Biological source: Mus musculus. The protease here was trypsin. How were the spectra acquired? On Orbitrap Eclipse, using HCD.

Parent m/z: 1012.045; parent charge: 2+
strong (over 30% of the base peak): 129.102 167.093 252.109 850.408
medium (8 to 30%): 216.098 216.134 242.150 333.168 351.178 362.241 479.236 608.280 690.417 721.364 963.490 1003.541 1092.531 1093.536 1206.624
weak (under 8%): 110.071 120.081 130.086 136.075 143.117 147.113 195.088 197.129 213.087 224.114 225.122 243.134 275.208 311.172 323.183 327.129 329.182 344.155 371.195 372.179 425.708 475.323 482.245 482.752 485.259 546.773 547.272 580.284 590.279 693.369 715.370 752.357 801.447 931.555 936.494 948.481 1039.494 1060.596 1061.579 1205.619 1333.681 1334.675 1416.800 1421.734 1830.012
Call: H[Carbamidomethyl]GVQELEIELQSQLSKK (prob. 65%) or [Carbamidomethyl]-HGVQELEIELQSQLSKK (prob. 25%)
Positional isomers that this scan does not fully resolve.
Marked peaks for the leading candidate: [(110.071, "immonium H"), (129.102, "y1-H2O"), (130.086, "y1-NH3"), (147.113, "y1"), (167.093, "a1"), (216.098, "internal QS"), (216.134, "internal SK"), (224.114, "a2"), (225.122, "internal EL-H2O"), (242.150, "internal LQ"), (243.134, "internal EL"), (252.109, "b2"), (275.208, "y2"), (311.172, "internal LQS-H2O"), (323.183, "a3"), (329.182, "internal LQS"), (333.168, "b3-H2O"), (344.155, "internal QSQ"), (351.178, "b3"), (362.241, "y3"), (371.195, "internal QEL"), (372.179, "internal ELE"), (475.323, "y4"), (479.236, "b4"), (482.245, "b8²⁺"), (485.259, "internal ELEI"), (546.773, "b9²⁺"), (580.284, "a5"), (608.280, "b5"), (690.417, "y6"), (693.369, "a6"), (721.364, "b6"), (801.447, "y7-NH3"), (850.408, "b7"), (931.555, "y8"), (963.490, "b8"), (1003.541, "prec-NH3²⁺"), (1060.596, "y9"), (1092.531, "b9"), (1093.536, "b9+i"), (1205.619, "b10"), (1333.681, "b11"), (1334.675, "b11+i")]